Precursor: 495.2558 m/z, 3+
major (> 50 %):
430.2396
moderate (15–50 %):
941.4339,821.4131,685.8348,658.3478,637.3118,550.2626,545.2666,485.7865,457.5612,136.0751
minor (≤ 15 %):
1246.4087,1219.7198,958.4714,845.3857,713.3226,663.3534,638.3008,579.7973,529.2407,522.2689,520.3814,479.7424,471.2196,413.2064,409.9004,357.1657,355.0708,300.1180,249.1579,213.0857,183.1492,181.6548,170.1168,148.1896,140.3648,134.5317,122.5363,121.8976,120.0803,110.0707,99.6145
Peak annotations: 430.2396: y4; 545.2666: y5; 658.3478: y6; 821.4131: y7; 958.4714: y8; 479.7424: y8^2; 579.7973: y10^2; 637.3118: y11^2; 685.8348: y12^2; 457.5612: y12^3; 413.2064: b4; 941.4339: y8-17; 471.2196: y8-17^2; 183.1492: a2; 213.0857: internal-PD; 300.1180: internal-PDS; 529.2407: internal-HYID; 550.2626: internal-PDSLH; 713.3226: internal-PDSLHY; 110.0707: H immonium; 136.0751: Y immonium
Rank 1: LPDSLHYIDPTGR, probability 0.99
Modified residues: none
Monoisotopic mass: 1482.7467 Da
Error: -0.8 ppm
Matched intensity: 77%
Bond coverage: 9 of 12
Precursor neutral mass: 1482.746 Da
Order not fixed by the main ion series: P10-R13

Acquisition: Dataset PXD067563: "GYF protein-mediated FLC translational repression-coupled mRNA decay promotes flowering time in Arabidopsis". Taxonomy: Arabidopsis thaliana. The sample: material: seedlings; time: 1 week old; genotype: wild type; treatment: GFP-Trap pull-down; extract: GFP-Trap immunoprecipitate, on-bead digest. The proteins were cleaved with trypsin. Acquisition: HCD on Orbitrap Eclipse.